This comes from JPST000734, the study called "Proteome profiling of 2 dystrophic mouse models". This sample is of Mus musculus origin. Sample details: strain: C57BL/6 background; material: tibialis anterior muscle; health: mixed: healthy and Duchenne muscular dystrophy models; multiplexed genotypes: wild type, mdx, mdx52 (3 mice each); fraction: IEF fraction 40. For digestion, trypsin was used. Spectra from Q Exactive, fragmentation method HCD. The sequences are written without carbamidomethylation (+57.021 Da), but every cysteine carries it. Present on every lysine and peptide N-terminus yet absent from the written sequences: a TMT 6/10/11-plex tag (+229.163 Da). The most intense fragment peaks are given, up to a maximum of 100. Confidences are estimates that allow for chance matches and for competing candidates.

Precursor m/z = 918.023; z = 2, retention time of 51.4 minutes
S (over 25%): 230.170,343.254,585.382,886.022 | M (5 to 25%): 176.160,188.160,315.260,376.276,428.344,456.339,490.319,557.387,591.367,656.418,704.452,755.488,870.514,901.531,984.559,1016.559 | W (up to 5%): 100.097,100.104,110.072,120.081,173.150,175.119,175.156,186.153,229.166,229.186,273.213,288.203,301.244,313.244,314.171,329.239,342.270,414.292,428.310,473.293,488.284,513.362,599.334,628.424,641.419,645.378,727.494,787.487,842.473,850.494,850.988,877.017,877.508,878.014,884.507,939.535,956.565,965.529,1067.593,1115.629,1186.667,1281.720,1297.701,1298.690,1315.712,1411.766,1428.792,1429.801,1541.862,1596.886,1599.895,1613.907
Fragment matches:
* 376.276 = y1
* 490.319 = y2
* 591.367 = y3
* 704.452 = y4
* 965.529 = y6
* 343.254 = b1
* 456.339 = b2
* 585.382 = b3
* 656.418 = b4
* 755.488 = b5
* 870.514 = b6
* 984.559 = b7
* 473.293 = y2-NH3
* 787.487 = y5-CH4SO
* 901.531 = y6-CH4SO
* 1016.559 = y7-CH4SO
* 1115.629 = y8-CH4SO
* 1186.667 = y9-CH4SO
* 1315.712 = y10-CH4SO
* 1428.792 = y11-CH4SO
* 1067.593 = b8-CH4SO
* 1281.720 = b10-CH4SO
* 315.260 = a1
* 428.344 = a2
* 557.387 = a3
* 628.424 = a4
* 727.494 = a5
* 956.565 = a7
* 886.022 = precursor-CH4SO++
* 314.171 = int IEA
* 230.170 = intact tag
* 1429.801 = y11-CH4SO iso1
Call: LIEAVDNM[Oxidation]LTNK (near certain)
Elemental formula: C74[13C]8H141N17[15N]2O25S; Share of listed intensity explained: 83%; Backbone bonds with an ion: 11 of 11; From protein: EH domain-containing protein 4 (Ehd4, Q9EQP2); Protein positions: 381-392; Protein's organism: Mus musculus; Measured neutral mass: 1834.031 Da; Order not fixed by the main ion series: none